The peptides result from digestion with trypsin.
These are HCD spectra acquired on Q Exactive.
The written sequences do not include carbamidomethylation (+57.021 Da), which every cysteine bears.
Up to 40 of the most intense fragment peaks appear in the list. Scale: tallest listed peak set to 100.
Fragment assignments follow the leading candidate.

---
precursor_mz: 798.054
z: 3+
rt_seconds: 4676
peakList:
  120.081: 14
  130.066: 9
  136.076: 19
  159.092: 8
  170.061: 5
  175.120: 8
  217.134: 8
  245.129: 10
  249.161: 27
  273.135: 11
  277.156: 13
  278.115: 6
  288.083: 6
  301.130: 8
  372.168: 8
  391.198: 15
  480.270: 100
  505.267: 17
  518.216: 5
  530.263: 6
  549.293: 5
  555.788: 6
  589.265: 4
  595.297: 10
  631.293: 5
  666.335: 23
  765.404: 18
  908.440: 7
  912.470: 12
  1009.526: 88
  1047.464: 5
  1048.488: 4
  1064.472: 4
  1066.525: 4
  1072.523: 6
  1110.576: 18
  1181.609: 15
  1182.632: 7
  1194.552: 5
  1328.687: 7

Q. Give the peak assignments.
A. {"175.12": "y1 +R", "480.27": "y4 +PAH", "595.30": "y5 +D", "666.34": "y6 +A", "765.40": "y7 +V", "912.47": "y8 +F", "1009.53": "y9 +P", "505.27": "y9 2+", "1110.58": "y10 +T", "555.79": "y10 2+", "1181.61": "y11 +A", "1328.69": "y12 +F", "908.44": "y17 2+", "277.16": "b2 +LY", "391.20": "b3 +N", "1064.47": "b9", "631.29": "b5-NH3", "249.16": "a2", "217.13": "internal PF-CO", "245.13": "internal PF", "273.14": "internal NW-CO", "278.12": "internal YN", "301.13": "internal NW", "372.17": "internal NWA", "530.26": "internal PFVAD", "120.08": "imm(F)", "136.08": "imm(Y)", "159.09": "imm(W)"}

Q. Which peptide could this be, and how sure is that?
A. LYNWAEASEFATPFVADPAHR
Probability correct: 99%

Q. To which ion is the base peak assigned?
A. At m/z 480.270: y4, corresponding to the last 4 residues (PAHR), charge 1+.

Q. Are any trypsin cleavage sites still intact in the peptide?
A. No.

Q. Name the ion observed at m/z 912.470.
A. The ion y8 accounts for m/z 912.470: the last 8 residues (FVADPAHR), charge 1+.